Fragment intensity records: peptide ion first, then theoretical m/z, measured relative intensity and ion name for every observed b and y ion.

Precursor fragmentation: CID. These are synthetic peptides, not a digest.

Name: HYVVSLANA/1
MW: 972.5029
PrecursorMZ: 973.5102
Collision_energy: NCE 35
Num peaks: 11
301.130 3 b(2)
400.198 9 b(3)
475.251 1 y(5)
499.266 23 b(4)
574.320 3 y(6)
586.298 9 b(5)
673.388 5 y(7)
699.382 44 b(6)
770.420 100 b(7)
836.451 3 y(8)
884.462 65 b(8)

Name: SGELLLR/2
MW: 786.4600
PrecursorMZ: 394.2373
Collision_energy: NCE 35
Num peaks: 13
145.061 25 b(2)
175.119 24 y(1)
274.103 49 b(3)
288.203 55 y(2)
322.211 10 y(5)^2
350.721 3 y(6)^2
387.187 31 b(4)
401.287 78 y(3)
500.271 27 b(5)
514.371 100 y(4)
613.356 12 b(6)
643.414 29 y(5)
700.435 7 y(6)

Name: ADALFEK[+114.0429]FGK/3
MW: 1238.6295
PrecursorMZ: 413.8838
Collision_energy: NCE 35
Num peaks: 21
147.113 4 y(1)
176.105 2 y(3)^2
187.071 19 b(2)
204.134 6 y(2)
258.108 11 b(3)
297.174 11 y(4)^2
351.203 21 y(3)
361.695 8 y(5)^2
371.193 9 b(4)
435.229 85 y(6)^2
445.224 6 b(7)^2
491.771 32 y(7)^2
518.261 12 b(5)
518.759 9 b(8)^2
527.290 100 y(8)^2
547.269 4 b(9)^2
584.803 29 y(9)^2
593.341 9 y(4)
647.304 2 b(6)
722.383 5 y(5)
869.452 4 y(6)

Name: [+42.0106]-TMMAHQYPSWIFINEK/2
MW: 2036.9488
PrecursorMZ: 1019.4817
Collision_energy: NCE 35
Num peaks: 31
390.198 15 y(3)
406.146 10 b(3)
477.184 8 b(4)
503.282 11 y(4)
614.242 21 b(5)
650.351 32 y(5)
694.810 2 b(11)^2
742.301 59 b(6)
763.435 16 y(6)
781.394 23 y(12)^2
816.912 10 y(13)^2
882.432 6 y(14)^2
905.364 73 b(7)
946.429 7 b(15)^2
947.953 9 y(15)^2
949.514 8 y(7)
1002.417 5 b(8)
1036.546 4 y(8)
1089.449 5 b(9)
1133.599 100 y(9)
1275.529 11 b(10)
1296.662 73 y(10)
1388.613 30 b(11)
1424.721 22 y(11)
1535.681 13 b(12)
1561.780 13 y(12)
1632.817 4 y(13)
1648.765 19 b(13)
1762.808 5 b(14)
1763.857 3 y(14)
1891.851 5 b(15)